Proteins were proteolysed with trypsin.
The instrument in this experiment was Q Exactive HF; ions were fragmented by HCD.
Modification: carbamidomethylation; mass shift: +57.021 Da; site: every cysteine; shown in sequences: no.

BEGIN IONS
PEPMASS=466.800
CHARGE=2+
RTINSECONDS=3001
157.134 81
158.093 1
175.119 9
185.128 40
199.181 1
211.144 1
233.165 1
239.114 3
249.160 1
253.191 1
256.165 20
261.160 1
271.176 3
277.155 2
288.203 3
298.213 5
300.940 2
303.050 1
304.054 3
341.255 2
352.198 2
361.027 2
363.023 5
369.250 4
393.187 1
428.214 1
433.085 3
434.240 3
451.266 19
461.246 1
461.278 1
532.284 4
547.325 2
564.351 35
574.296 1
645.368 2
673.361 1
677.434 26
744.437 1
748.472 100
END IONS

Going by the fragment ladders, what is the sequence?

The neutral mass calculated from the precursor m/z 466.800 and charge 2+ is 931.585 Da.

Stepping through the y ions from the C-terminus, beginning from water plus a proton (19.018):
y1 175.119: +156.101 = R
y2 288.203: +113.084 = L/I
y3 451.266: +163.063 = Y
y4 564.351: +113.085 = L/I
y5 677.434: +113.083 = L/I
y6 748.472: +71.038 = A
Remaining mass between the last y ion and MH+: 184.12 = a gap, perhaps A + L/I

b series, N-terminal end first, starting from the mass of a proton (1.007):
b2 185.128: +184.121 = a gap, perhaps A + L/I
b3 256.165: +71.037 = A
b4 369.250: +113.085 = L/I

That gives {184.121}ALLYLR; these steps do not settle the rest. I and L are not distinguished.

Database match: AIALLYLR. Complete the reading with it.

184.121: AI, 184.121 by calculation
The peptide's calculated mass is 931.585 Da.

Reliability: 99%
Ion assignments: y(1) at 175.119 | y(2) at 288.203 | y(3) at 451.266 | y(4) at 564.351 | y(5) at 677.434 | y(6) at 748.472 | b(2) at 185.128 | b(3) at 256.165 | b(4) at 369.250 | y(1)-17 at 158.093 | y(2)-17 at 271.176 | y(3)-17 at 434.240 | y(4)-17 at 547.325 | a(2) at 157.134 | a(4) at 341.255 | internal LY-28 at 249.160 | internal LY at 277.155 | internal IAL at 298.213 | internal ALLY at 461.278